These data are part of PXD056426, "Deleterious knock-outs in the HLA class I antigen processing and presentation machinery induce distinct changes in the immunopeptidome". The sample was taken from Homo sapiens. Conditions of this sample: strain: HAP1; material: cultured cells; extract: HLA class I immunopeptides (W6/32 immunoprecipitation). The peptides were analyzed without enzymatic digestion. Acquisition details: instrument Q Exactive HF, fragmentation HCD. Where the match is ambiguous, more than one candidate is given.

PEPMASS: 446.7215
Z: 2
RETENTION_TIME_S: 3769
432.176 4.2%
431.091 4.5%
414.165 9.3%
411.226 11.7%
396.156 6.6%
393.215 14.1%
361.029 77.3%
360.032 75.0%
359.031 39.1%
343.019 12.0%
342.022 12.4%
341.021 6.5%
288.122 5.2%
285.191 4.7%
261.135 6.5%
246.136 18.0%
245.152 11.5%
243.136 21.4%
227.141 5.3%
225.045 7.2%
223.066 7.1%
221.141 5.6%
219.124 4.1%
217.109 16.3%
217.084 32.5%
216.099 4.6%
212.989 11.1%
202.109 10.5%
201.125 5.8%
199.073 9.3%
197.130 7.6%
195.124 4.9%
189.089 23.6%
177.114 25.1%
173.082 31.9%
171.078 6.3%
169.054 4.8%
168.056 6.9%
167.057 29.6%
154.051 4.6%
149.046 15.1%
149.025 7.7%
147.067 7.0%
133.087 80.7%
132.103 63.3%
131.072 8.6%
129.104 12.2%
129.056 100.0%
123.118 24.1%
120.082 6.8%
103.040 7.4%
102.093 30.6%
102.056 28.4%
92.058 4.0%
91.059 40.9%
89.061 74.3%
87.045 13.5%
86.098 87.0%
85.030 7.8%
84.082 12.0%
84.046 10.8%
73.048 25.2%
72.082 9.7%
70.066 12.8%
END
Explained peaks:
84.046 → imm. E-H2O
86.098 → imm. L/I
102.056 → imm. E
132.103 → y1
189.089 → a2
199.073 → b2-H2O
216.099 → int(AGS)
217.084 → b2
243.136 → y2-H2O
288.122 → b3
414.165 → b5-H2O
432.176 → b5
Suggested sequence: SEAGSISEL 0.99
Calculated mass: 891.4185 Da
Precursor error: +11.1 ppm
Share of listed intensity explained: 23%
Bonds covered: 4 of 8
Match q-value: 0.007
Species: Homo sapiens
Order not shown by the fragments: S1-E2, G4-S5, I6-E8